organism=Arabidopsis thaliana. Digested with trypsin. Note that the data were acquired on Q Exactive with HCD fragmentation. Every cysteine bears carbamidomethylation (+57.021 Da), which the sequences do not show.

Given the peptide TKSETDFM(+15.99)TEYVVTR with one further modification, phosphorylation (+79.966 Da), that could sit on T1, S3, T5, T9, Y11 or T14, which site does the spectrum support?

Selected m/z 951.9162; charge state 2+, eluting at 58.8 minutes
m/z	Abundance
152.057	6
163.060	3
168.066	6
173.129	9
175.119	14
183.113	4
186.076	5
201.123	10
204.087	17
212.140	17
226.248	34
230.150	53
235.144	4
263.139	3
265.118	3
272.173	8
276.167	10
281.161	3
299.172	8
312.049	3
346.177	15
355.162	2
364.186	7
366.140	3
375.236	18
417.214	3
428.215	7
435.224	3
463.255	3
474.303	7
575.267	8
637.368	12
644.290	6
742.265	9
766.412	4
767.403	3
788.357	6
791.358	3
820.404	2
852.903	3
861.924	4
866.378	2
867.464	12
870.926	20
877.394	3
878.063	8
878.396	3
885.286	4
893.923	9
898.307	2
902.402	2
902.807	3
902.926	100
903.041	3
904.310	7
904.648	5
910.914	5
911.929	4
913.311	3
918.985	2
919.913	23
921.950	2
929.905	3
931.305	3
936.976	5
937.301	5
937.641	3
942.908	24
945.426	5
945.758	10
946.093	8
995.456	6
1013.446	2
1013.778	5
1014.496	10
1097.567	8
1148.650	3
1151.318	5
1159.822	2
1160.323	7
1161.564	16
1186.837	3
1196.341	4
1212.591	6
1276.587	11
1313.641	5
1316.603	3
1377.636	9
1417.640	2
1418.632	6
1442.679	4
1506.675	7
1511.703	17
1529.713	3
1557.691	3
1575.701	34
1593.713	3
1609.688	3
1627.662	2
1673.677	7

Modified at S3: TKS(+79.97)ETDFM(+15.99)TEYVVTR. The ions b2 at 230.150 and y13 at 1673.677 fit S3 and not T1. Agreement with y11 at 1377.636 and y12 at 1506.675 is found for S3 but not for T5. S3, not T9, is consistent with y7 at 867.464, y9 at 1161.564 and y10 at 1276.587.

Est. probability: 0.99
Peak identities: 173.129 -> internal-VT-CO, 175.119 -> y1, 183.113 -> internal-VT-H2O, 201.123 -> internal-VT, 212.140 -> b2-H2O, 230.150 -> b2, 235.144 -> internal-YV-CO, 263.139 -> internal-YV, 276.167 -> y2, 299.172 -> b3-H3PO4, 375.236 -> y3, 428.215 -> b4-H3PO4, 463.255 -> internal-YVVT, 474.303 -> y4, 637.368 -> y5, 644.290 -> b6-H3PO4, 742.265 -> b6, 766.412 -> y6, 788.357 -> y13-H3PO4++, 791.358 -> b7-H3PO4, 867.464 -> y7, 902.926 -> p-H3PO4++, 919.913 -> p-CH4SO++, 942.908 -> p-H2O++, 1014.496 -> y8, 1097.567 -> y9-CH4SO, 1161.564 -> y9, 1212.591 -> y10-CH4SO, 1276.587 -> y10, 1313.641 -> y11-CH4SO, 1377.636 -> y11, 1442.679 -> y12-CH4SO, 1506.675 -> y12, 1575.701 -> y13-H3PO4, 1609.688 -> y13-CH4SO, 1627.662 -> b13, 1673.677 -> y13